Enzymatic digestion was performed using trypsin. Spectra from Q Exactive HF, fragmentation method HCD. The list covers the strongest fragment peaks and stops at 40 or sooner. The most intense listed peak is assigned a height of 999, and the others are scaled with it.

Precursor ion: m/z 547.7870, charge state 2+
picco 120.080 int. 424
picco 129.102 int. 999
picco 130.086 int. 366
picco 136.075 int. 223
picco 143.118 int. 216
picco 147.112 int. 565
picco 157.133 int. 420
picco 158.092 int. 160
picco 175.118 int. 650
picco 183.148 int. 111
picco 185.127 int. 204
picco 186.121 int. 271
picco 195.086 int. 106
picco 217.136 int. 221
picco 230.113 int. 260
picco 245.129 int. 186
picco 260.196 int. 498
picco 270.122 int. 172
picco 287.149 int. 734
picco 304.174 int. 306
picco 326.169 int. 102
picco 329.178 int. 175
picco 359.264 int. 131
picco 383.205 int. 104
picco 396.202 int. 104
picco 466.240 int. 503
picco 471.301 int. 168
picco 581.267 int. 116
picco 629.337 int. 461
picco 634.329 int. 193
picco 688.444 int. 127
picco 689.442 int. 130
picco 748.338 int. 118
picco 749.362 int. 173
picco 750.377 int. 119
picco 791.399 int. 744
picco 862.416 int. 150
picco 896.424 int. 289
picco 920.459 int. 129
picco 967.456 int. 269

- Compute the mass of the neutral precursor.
  1093.559 Da, from (m/z − 1.00728) × 2.

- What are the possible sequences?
  FRPLDYQR
Confidence in the match: 0.98

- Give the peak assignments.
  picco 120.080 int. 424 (Imm-F)
picco 129.102 int. 999 (unknown)
picco 130.086 int. 366 (unknown)
picco 136.075 int. 223 (Imm-Y)
picco 143.118 int. 216 (unknown)
picco 147.112 int. 565 (unknown)
picco 157.133 int. 420 (unknown)
picco 158.092 int. 160 (y1-17)
picco 175.118 int. 650 (y1)
picco 183.148 int. 111 (unknown)
picco 185.127 int. 204 (unknown)
picco 186.121 int. 271 (unknown)
picco 195.086 int. 106 (unknown)
picco 217.136 int. 221 (unknown)
picco 230.113 int. 260 (unknown)
picco 245.129 int. 186 (unknown)
picco 260.196 int. 498 (unknown)
picco 270.122 int. 172 (unknown)
picco 287.149 int. 734 (b2-17)
picco 304.174 int. 306 (b2)
picco 326.169 int. 102 (int(PLD))
picco 329.178 int. 175 (unknown)
picco 359.264 int. 131 (unknown)
picco 383.205 int. 104 (unknown)
picco 396.202 int. 104 (y6^2)
picco 466.240 int. 503 (y3)
picco 471.301 int. 168 (unknown)
picco 581.267 int. 116 (y4)
picco 629.337 int. 461 (b5)
picco 634.329 int. 193 (unknown)
picco 688.444 int. 127 (unknown)
picco 689.442 int. 130 (unknown)
picco 748.338 int. 118 (unknown)
picco 749.362 int. 173 (unknown)
picco 750.377 int. 119 (unknown)
picco 791.399 int. 744 (y6)
picco 862.416 int. 150 (unknown)
picco 896.424 int. 289 (unknown)
picco 920.459 int. 129 (b7)
picco 967.456 int. 269 (unknown)

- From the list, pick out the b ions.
  b2, b5 and b7.

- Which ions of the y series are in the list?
  y1, y3, y4 and y6.

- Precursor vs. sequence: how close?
  The error is -6.8 ppm, given a calculated m/z of 547.7907.

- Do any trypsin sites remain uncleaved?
  Zero.